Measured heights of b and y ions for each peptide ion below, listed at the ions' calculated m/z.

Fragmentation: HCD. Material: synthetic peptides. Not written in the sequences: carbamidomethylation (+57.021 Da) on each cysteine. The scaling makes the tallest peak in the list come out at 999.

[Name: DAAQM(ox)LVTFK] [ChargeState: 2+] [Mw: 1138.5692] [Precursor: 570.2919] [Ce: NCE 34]
|Product m/z|intensity|Annotation|
|---:|---:|---:|
|187.071|999|b2|
|395.229|912|y3|
|754.417|446|y6|
|147.113|417|y1|
|294.181|359|y2|
|494.297|332|y4|
|607.381|293|y5|
|258.108|233|b3|
|882.475|174|y7|
|953.512|162|y8|
|477.260|106|y8 2+|
|441.741|100|y7 2+|
|533.202|89|b5|
|386.167|64|b4|
|646.286|42|b6|
|377.712|10|y6 2+|
|745.355|7|b7|

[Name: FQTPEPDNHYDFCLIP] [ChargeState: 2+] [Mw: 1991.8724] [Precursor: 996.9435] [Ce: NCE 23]
|Product m/z|intensity|Annotation|
|---:|---:|---:|
|939.412|999|b15 2+|
|882.870|884|b14 2+|
|826.328|185|b13 2+|
|377.182|95|b3|
|276.134|90|b2|
|1764.732|72|b14|
|229.155|57|y2|
|1616.705|35|y13|
|1651.648|34|b13|
|603.277|31|b5|
|1717.753|31|y14|
|116.071|31|y1|
|1877.816|28|b15|
|1491.618|25|b12|
|1344.549|20|b11|

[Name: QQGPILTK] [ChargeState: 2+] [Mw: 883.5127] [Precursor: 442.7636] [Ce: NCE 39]
|Product m/z|intensity|Annotation|
|---:|---:|---:|
|248.160|999|y2|
|147.113|755|y1|
|361.245|538|y3|
|628.403|173|y6|
|286.194|119|y5 2+|
|474.329|86|y4|
|571.381|67|y5|
|257.124|45|b2|
|314.146|17|b3|
|637.367|10|b6|
|314.705|10|y6 2+|
|411.199|9|b4|
|524.283|7|b5|
|756.461|2|y7|
|237.668|1|y4 2+|

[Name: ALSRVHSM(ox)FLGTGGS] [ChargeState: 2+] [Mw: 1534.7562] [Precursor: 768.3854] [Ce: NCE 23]
|Product m/z|intensity|Annotation|
|---:|---:|---:|
|715.864|999|b14 2+|
|664.389|830|b6|
|658.843|779|b12 2+|
|378.162|598|y5|
|579.808|583|b10 2+|
|1158.609|530|b10|
|608.319|506|b11 2+|
|687.353|450|b13 2+|
|523.266|421|b9 2+|
|491.246|311|y6|
|751.421|282|b7|
|1045.525|257|b9|
|527.330|226|b5|
|898.456|214|b8|
|638.314|210|y7|
|872.382|199|y9|
|321.140|146|y4|
|676.325|141|y13 2+|
|428.262|129|b4|
|1009.441|121|y10|
|1215.630|119|b11|
|449.732|83|b8 2+|
|785.350|77|y8|
|220.093|52|y3|
|732.867|44|y14 2+|

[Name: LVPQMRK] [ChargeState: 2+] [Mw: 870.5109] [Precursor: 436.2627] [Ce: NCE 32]
|Product m/z|intensity|Annotation|
|---:|---:|---:|
|330.187|999|y5 2+|
|659.366|870|y5|
|562.313|182|y4|
|434.254|112|y3|
|213.160|108|b2|
|379.721|22|y6 2+|
|147.113|12|y1|
|281.660|11|y4 2+|
|758.434|11|y6|
|303.214|9|y2|